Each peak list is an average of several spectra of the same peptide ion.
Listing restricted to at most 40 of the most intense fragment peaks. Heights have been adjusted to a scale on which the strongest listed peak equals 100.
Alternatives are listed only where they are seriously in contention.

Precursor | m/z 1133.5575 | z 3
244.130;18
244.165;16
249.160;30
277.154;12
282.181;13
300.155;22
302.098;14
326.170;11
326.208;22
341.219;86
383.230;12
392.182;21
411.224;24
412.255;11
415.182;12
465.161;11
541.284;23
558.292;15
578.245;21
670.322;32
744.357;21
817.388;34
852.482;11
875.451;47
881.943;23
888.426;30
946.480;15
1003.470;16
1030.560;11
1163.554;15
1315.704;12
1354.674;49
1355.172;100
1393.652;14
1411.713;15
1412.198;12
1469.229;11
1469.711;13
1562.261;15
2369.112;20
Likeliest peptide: LYDADLPEYNVAVDRYADWVVVQEYAPPK
P(correct): 90%
Modifications: none
Monoisotopic mass: 3397.6507 Da
Backbone bonds with an ion: 9 of 28
Protein: Ribosomal RNA large subunit methyltransferase K/L (rlmL, P75864)
Protein positions: 420-448
Annotated peaks:
y2+	244.165
a2+	249.160
b2+	277.154
internal ADL	300.155
internal DAD	302.098
internal DLP	326.170
y3+	341.219
b3+	392.182
y4+	412.255
internal DADL	415.182
internal YDAD	465.161
y5-NH3+	558.292
b5+	578.245
y9+	1030.560
y11+	1315.704
y23++	1354.674
y23++ iso1	1355.172
b20+	2369.112

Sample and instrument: Organism: Escherichia coli. Frag. method: HCD.